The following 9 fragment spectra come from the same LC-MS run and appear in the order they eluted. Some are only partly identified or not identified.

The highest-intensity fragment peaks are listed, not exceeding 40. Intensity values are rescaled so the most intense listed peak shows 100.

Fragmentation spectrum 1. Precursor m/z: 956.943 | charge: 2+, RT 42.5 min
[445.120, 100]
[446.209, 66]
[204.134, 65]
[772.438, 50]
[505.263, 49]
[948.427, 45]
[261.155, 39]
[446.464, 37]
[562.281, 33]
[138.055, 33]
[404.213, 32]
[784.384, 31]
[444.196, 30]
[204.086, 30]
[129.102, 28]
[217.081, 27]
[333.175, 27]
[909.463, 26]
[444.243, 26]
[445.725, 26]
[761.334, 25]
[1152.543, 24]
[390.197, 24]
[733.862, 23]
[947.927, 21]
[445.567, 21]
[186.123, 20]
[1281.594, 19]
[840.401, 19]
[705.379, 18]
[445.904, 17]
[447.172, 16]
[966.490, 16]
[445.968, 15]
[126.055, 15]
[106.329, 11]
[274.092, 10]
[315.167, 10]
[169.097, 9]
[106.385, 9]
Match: SEETK[Carbamidomethyl]ENEGFTVTAEGK
Probability: 75%
Peak labels:
[445.120, 100] "none"
[446.209, 66] "none"
[204.134, 65] "y2"
[772.438, 50] "none"
[505.263, 49] "y5"
[948.427, 45] "prec-17^2"
[261.155, 39] "none"
[446.464, 37] "none"
[562.281, 33] "none"
[138.055, 33] "none"
[404.213, 32] "y4"
[784.384, 31] "y14^2"
[444.196, 30] "none"
[204.086, 30] "none"
[129.102, 28] "y1-18"
[217.081, 27] "b2"
[333.175, 27] "y3"
[909.463, 26] "y9"
[444.243, 26] "none"
[445.725, 26] "none"
[761.334, 25] "b6"
[1152.543, 24] "y11"
[390.197, 24] "none"
[733.862, 23] "y13^2"
[947.927, 21] "prec-18^2"
[445.567, 21] "none"
[186.123, 20] "y2-18"
[1281.594, 19] "y12"
[840.401, 19] "y15-17^2"
[705.379, 18] "y7"
[445.904, 17] "none"
[447.172, 16] "b4"
[966.490, 16] "none"
[445.968, 15] "none"
[126.055, 15] "none"
[106.329, 11] "none"
[274.092, 10] "none"
[315.167, 10] "y3-18"
[169.097, 9] "none"
[106.385, 9] "none"

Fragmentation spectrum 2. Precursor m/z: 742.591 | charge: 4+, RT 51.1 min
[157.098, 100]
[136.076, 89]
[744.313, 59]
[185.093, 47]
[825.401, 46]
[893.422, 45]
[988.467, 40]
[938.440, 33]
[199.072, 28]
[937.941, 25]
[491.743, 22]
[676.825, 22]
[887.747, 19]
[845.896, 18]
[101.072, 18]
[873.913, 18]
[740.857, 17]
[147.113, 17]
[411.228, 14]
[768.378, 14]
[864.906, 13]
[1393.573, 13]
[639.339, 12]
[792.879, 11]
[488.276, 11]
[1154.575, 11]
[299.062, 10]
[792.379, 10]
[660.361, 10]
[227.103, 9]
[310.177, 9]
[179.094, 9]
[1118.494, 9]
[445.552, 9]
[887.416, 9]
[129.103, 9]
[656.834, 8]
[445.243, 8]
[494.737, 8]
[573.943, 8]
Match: SPPEISHGVVAH[Carbamidomethyl]MSDSYQYGEEVTYK
Probability: 15%
Next best: SPPEISH[Carbamidomethyl]GVVAHMSDSYQYGEEVTYK (confidence 10%)
Too few site-determining ions to place the modification firmly.
Peak labels (first sequence):
[157.098, 100] "a2"
[136.076, 89] "imm Y"
[744.313, 59] "none"
[185.093, 47] "b2"
[825.401, 46] "y7"
[893.422, 45] "none"
[988.467, 40] "y8"
[938.440, 33] "none"
[199.072, 28] "none"
[937.941, 25] "none"
[491.743, 22] "none"
[676.825, 22] "none"
[887.747, 19] "none"
[845.896, 18] "none"
[101.072, 18] "imm Q"
[873.913, 18] "none"
[740.857, 17] "none"
[147.113, 17] "y1"
[411.228, 14] "y3"
[768.378, 14] "y6"
[864.906, 13] "none"
[1393.573, 13] "none"
[639.339, 12] "y5"
[792.879, 11] "b15-18^2 M+1"
[488.276, 11] "none"
[1154.575, 11] "none"
[299.062, 10] "none"
[792.379, 10] "b15-18^2"
[660.361, 10] "none"
[227.103, 9] "int. PE"
[310.177, 9] "y2"
[179.094, 9] "none"
[1118.494, 9] "none"
[445.552, 9] "none"
[887.416, 9] "none"
[129.103, 9] "y1-18"
[656.834, 8] "none"
[445.243, 8] "none"
[494.737, 8] "y8^2"
[573.943, 8] "none"

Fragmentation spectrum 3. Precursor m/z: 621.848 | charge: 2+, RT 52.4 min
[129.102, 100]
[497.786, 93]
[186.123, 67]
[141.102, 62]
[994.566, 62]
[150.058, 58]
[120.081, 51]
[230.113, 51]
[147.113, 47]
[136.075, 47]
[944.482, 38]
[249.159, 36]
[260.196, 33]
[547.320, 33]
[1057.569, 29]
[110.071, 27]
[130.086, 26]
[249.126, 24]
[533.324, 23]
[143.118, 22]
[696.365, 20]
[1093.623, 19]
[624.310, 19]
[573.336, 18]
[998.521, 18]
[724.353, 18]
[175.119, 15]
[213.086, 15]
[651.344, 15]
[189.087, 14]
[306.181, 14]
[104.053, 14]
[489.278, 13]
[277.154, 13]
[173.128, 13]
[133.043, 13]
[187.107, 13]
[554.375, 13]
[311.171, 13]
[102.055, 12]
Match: KGLIAAIC[Carbamidomethyl]AGPTA
Probability: 30%
Next best: KGLPHVIYC[Carbamidomethyl]R (confidence 10%)
Different peptides fit this precursor.
Peak labels (first sequence):
[129.102, 100] "none"
[497.786, 93] "none"
[186.123, 67] "b2"
[141.102, 62] "none"
[994.566, 62] "none"
[150.058, 58] "none"
[120.081, 51] "none"
[230.113, 51] "none"
[147.113, 47] "none"
[136.075, 47] "none"
[944.482, 38] "y10"
[249.159, 36] "none"
[260.196, 33] "none"
[547.320, 33] "none"
[1057.569, 29] "y11"
[110.071, 27] "none"
[130.086, 26] "none"
[249.126, 24] "none"
[533.324, 23] "none"
[143.118, 22] "none"
[696.365, 20] "none"
[1093.623, 19] "none"
[624.310, 19] "none"
[573.336, 18] "none"
[998.521, 18] "none"
[724.353, 18] "none"
[175.119, 15] "none"
[213.086, 15] "none"
[651.344, 15] "none"
[189.087, 14] "none"
[306.181, 14] "none"
[104.053, 14] "none"
[489.278, 13] "none"
[277.154, 13] "none"
[173.128, 13] "none"
[133.043, 13] "imm C(cam)"
[187.107, 13] "none"
[554.375, 13] "b6"
[311.171, 13] "none"
[102.055, 12] "none"

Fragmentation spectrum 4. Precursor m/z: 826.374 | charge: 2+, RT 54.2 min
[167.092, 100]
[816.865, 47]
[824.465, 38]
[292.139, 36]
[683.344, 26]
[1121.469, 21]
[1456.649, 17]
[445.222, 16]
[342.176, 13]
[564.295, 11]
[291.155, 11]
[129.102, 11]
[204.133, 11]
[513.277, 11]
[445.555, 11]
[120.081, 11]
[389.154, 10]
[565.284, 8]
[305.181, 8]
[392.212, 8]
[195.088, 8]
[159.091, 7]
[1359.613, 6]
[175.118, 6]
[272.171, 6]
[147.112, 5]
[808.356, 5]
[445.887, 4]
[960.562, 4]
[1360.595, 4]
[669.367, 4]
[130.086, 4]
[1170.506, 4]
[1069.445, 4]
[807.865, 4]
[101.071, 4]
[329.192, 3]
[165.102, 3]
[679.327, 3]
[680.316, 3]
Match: not identified

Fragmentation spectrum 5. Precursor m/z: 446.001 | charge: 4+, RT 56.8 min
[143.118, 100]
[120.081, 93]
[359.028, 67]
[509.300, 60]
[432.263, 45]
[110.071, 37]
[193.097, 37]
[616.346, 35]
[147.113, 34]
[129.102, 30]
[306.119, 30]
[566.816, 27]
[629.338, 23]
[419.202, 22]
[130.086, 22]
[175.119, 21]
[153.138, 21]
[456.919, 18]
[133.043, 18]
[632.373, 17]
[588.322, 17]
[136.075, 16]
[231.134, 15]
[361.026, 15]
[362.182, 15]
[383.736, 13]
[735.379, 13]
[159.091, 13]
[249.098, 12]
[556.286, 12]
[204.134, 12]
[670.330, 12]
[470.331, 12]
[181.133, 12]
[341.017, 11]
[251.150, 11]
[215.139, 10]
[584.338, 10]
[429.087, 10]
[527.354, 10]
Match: [Carbamidomethyl]-LELHVDGPPPRPQLR
Probability: 45%
Next best: LELH[Carbamidomethyl]VDGPPPRPQLR (confidence 20%); LE[Carbamidomethyl]LHVDGPPPRPQLR (confidence 5%)
Too few site-determining ions to place the modification firmly.
Peak labels (first sequence):
[143.118, 100] "a1"
[120.081, 93] "none"
[359.028, 67] "none"
[509.300, 60] "y9^2"
[432.263, 45] "y7^2"
[110.071, 37] "imm H"
[193.097, 37] "none"
[616.346, 35] "y11^2"
[147.113, 34] "none"
[129.102, 30] "none"
[306.119, 30] "none"
[566.816, 27] "y10^2"
[629.338, 23] "none"
[419.202, 22] "none"
[130.086, 22] "none"
[175.119, 21] "y1"
[153.138, 21] "none"
[456.919, 18] "y12^3"
[133.043, 18] "none"
[632.373, 17] "none"
[588.322, 17] "none"
[136.075, 16] "none"
[231.134, 15] "none"
[361.026, 15] "none"
[362.182, 15] "none"
[383.736, 13] "y6^2"
[735.379, 13] "none"
[159.091, 13] "none"
[249.098, 12] "none"
[556.286, 12] "none"
[204.134, 12] "none"
[670.330, 12] "none"
[470.331, 12] "none"
[181.133, 12] "none"
[341.017, 11] "none"
[251.150, 11] "none"
[215.139, 10] "none"
[584.338, 10] "none"
[429.087, 10] "none"
[527.354, 10] "none"

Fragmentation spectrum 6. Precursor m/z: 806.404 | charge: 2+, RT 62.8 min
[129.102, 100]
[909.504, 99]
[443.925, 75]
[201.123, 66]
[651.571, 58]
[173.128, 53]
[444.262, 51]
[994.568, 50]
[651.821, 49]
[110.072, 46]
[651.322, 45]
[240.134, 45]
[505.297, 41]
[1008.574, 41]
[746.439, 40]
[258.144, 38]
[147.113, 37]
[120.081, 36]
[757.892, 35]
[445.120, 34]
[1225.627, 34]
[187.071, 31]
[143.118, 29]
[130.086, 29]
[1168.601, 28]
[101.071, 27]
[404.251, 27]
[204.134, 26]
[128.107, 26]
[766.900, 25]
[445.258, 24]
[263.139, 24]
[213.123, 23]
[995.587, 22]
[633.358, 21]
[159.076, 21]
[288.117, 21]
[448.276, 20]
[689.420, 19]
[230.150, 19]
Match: not identified

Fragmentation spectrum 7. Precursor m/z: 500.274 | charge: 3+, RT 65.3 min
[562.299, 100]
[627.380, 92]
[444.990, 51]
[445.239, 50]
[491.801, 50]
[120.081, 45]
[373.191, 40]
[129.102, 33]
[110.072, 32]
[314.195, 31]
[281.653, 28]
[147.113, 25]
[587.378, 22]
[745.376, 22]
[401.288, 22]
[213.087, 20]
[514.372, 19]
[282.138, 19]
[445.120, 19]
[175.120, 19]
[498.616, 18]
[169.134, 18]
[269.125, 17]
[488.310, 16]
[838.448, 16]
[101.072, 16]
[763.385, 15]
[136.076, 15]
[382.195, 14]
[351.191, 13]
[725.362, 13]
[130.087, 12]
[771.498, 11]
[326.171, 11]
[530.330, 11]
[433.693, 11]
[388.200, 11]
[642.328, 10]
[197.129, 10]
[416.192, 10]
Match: [Carbamidomethyl]-MKPVPDLVPGNFK
Probability: 20%
Next best: MKPVPD[Carbamidomethyl]LVPGNFK (confidence 5%); MK[Carbamidomethyl]PVPDLVPGNFK (confidence 5%)
Too few site-determining ions to place the modification firmly.
Peak labels (first sequence):
[562.299, 100] "y5"
[627.380, 92] "none"
[444.990, 51] "none"
[445.239, 50] "y8^2"
[491.801, 50] "none"
[120.081, 45] "imm F"
[373.191, 40] "none"
[129.102, 33] "y1-18"
[110.072, 32] "none"
[314.195, 31] "none"
[281.653, 28] "y5^2"
[147.113, 25] "y1"
[587.378, 22] "none"
[745.376, 22] "none"
[401.288, 22] "none"
[213.087, 20] "none"
[514.372, 19] "none"
[282.138, 19] "none"
[445.120, 19] "none"
[175.120, 19] "none"
[498.616, 18] "none"
[169.134, 18] "none"
[269.125, 17] "int. PGN"
[488.310, 16] "none"
[838.448, 16] "b7"
[101.072, 16] "none"
[763.385, 15] "none"
[136.076, 15] "none"
[382.195, 14] "none"
[351.191, 13] "none"
[725.362, 13] "b6"
[130.087, 12] "y1-17"
[771.498, 11] "none"
[326.171, 11] "int. PDL"
[530.330, 11] "none"
[433.693, 11] "none"
[388.200, 11] "none"
[642.328, 10] "none"
[197.129, 10] "none"
[416.192, 10] "int. PGNF"

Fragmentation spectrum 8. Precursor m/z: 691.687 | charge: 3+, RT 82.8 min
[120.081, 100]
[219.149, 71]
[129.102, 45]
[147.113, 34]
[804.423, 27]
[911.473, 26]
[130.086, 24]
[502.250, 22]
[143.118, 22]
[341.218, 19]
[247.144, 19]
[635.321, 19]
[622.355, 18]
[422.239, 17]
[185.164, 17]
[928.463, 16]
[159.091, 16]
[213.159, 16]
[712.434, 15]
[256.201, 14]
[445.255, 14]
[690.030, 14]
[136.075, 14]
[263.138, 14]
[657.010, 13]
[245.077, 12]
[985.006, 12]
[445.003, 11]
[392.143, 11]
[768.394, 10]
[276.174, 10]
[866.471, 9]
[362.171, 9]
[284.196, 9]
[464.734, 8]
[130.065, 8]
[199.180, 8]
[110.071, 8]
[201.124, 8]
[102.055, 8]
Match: KSD[Carbamidomethyl]VGFLPPFPTLDPEEK
Probability: 30%
Peak labels:
[120.081, 100] "imm F"
[219.149, 71] "none"
[129.102, 45] "y1-18"
[147.113, 34] "y1"
[804.423, 27] "b7"
[911.473, 26] "none"
[130.086, 24] "y1-17"
[502.250, 22] "y4"
[143.118, 22] "none"
[341.218, 19] "none"
[247.144, 19] "none"
[635.321, 19] "y11^2"
[622.355, 18] "none"
[422.239, 17] "none"
[185.164, 17] "none"
[928.463, 16] "y8"
[159.091, 16] "none"
[213.159, 16] "none"
[712.434, 15] "none"
[256.201, 14] "none"
[445.255, 14] "none"
[690.030, 14] "none"
[136.075, 14] "none"
[263.138, 14] "none"
[657.010, 13] "none"
[245.077, 12] "none"
[985.006, 12] "none"
[445.003, 11] "none"
[392.143, 11] "none"
[768.394, 10] "none"
[276.174, 10] "none"
[866.471, 9] "none"
[362.171, 9] "none"
[284.196, 9] "none"
[464.734, 8] "y8^2"
[130.065, 8] "none"
[199.180, 8] "none"
[110.071, 8] "none"
[201.124, 8] "none"
[102.055, 8] "imm E"

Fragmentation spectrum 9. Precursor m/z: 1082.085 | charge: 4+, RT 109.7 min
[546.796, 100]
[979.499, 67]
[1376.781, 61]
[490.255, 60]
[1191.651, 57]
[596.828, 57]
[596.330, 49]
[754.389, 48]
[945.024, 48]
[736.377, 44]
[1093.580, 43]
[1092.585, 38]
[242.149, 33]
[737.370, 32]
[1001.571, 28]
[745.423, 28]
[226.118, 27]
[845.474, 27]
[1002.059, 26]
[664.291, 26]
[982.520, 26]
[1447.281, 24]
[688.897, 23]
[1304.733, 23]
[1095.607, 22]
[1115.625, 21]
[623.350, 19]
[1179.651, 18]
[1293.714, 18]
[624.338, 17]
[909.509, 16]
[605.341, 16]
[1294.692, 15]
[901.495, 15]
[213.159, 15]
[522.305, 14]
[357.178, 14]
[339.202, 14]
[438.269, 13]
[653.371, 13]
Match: TIH[Carbamidomethyl]LTMPQLVLQGSYDLQDLLAQAELPAILHTELNLQK
Probability: 55%
Next best: [Carbamidomethyl]-TIHLTMPQLVLQGSYDLQDLLAQAELPAILHTELNLQK (confidence 15%)
Too few site-determining ions to place the modification firmly.
Peak labels (first sequence):
[546.796, 100] "b9^2"
[979.499, 67] "b8"
[1376.781, 61] "y12"
[490.255, 60] "b8^2"
[1191.651, 57] "b10"
[596.828, 57] "b10^2 M+1"
[596.330, 49] "b10^2"
[754.389, 48] "b6"
[945.024, 48] "y17^2"
[736.377, 44] "b6-18"
[1093.580, 43] "b9 M+1"
[1092.585, 38] "b9"
[242.149, 33] "int. QL"
[737.370, 32] "none"
[1001.571, 28] "y18^2"
[745.423, 28] "none"
[226.118, 27] "int. PQ"
[845.474, 27] "y7"
[1002.059, 26] "none"
[664.291, 26] "none"
[982.520, 26] "y8"
[1447.281, 24] "none"
[688.897, 23] "y12^2"
[1304.733, 23] "b11"
[1095.607, 22] "y9"
[1115.625, 21] "y20^2"
[623.350, 19] "b5"
[1179.651, 18] "y21^2"
[1293.714, 18] "y23^2"
[624.338, 17] "none"
[909.509, 16] "y16^2"
[605.341, 16] "b5-18"
[1294.692, 15] "none"
[901.495, 15] "none"
[213.159, 15] "int. LV"
[522.305, 14] "b4"
[357.178, 14] "int. DLQ"
[339.202, 14] "int. PQL"
[438.269, 13] "int. PQLV"
[653.371, 13] "none"

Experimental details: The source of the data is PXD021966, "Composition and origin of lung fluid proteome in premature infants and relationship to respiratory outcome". Derived from Homo sapiens. Sample details: material: blood plasma; clinical group: intubated premature infant with lung injury. Enzyme: trypsin. Instrument and fragmentation method: Q Exactive, HCD.